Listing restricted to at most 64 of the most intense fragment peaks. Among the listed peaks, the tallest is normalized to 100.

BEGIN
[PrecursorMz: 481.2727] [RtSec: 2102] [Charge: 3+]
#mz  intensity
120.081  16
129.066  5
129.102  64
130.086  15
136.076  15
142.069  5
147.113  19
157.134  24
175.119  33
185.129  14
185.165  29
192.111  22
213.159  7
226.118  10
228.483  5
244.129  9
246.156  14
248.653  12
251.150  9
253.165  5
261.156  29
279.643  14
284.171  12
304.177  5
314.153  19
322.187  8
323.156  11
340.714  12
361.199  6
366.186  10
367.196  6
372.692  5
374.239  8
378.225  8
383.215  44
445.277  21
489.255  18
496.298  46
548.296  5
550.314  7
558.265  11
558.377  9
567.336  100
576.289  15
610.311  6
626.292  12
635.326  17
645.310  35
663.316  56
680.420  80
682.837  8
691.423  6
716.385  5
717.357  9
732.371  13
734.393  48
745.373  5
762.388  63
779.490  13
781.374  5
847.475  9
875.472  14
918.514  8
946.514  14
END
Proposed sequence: RFGQSSVLAIHAR
Probability: 99%
Molecular formula: C63H104N22O17
Monoisotopic mass: 1440.7950 Da
Mass error: +0.9 ppm
Explained intensity: 72%
Bond coverage: 11 of 12
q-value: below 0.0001
Protein: Zinc finger protein 768 (ZNF768, Q9H5H4)
Residues: 437-449
Order not shown by the fragments: R1-F2
Interpreted peaks:
ion	m/z
imm F	120.081
int. LA-CO	157.134
y1	175.119
int. LA	185.129
int. VL-CO	185.165
y3++	192.111
int. VL	213.159
y2	246.156
y4++	248.653
int. IH	251.150
b5-H2O++	279.643
y5++	284.171
b2	304.177
int. AIH	322.187
b6-H2O++	323.156
y6++	340.714
b3	361.199
y3-NH3	366.186
b7-H2O++	372.692
y3	383.215
b4	489.255
y4	496.298
a5	548.296
y5-NH3	550.314
y5	567.336
b5	576.289
a6	635.326
b6-H2O	645.310
b6	663.316
y6	680.420
a7	734.393
b7	762.388
y7	779.490
a8	847.475
b8	875.472
a9	918.514
b9	946.514

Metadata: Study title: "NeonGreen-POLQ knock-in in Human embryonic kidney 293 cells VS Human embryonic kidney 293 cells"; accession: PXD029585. Biological source: Homo sapiens. Protease for the digest: trypsin. The measurements used Orbitrap Exploris 480 as the mass spectrometer and HCD for fragmentation.